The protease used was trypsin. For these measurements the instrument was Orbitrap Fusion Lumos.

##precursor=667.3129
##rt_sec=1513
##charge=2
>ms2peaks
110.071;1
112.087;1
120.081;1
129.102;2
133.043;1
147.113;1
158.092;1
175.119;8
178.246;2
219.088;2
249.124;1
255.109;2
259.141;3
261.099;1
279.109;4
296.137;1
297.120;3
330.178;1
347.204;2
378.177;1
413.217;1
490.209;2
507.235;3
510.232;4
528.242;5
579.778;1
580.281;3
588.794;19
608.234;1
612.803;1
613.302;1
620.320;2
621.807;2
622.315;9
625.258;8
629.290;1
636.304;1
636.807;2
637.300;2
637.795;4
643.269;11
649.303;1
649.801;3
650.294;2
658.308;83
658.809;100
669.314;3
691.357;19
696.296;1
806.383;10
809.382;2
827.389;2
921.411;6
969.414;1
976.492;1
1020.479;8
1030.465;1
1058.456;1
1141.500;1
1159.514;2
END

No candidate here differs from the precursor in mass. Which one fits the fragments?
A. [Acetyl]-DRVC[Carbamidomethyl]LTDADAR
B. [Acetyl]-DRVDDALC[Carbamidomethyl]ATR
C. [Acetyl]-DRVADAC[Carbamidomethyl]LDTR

B - [Acetyl]-DRVDDALC[Carbamidomethyl]ATR. Totals of matched b and y ions: 6 for A, 15 for B and 7 for C.

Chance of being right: 0.90
Explained peaks:
p-H2O++ M+1 658.809
p-H2O++ 658.308
y6+ 691.357
y10++ 588.794
b5+ 643.269
y7+ 806.383
b5-H2O+ 625.258
y1+ 175.119
y9+ 1020.479
y8+ 921.411
b4+ 528.242
b4-H2O+ 510.232
y2-NH3+ 259.141
b2-NH3+ 297.120
y4+ 507.235
y10-NH3++ 580.281
b7+ 827.389
b7-H2O+ 809.382
y3+ 347.204
y4-NH3+ 490.209
b10+ 1159.514
y5+ 620.320
b10-H2O+ 1141.500
b9+ 1058.456
b2-H2O+ 296.137
imm C(cam) 133.043
imm R-NH3 112.087
a9+ 1030.465
y3-NH3+ 330.178
b6-H2O+ 696.296
y1-NH3+ 158.092
b8-H2O+ 969.414
b3+ 413.217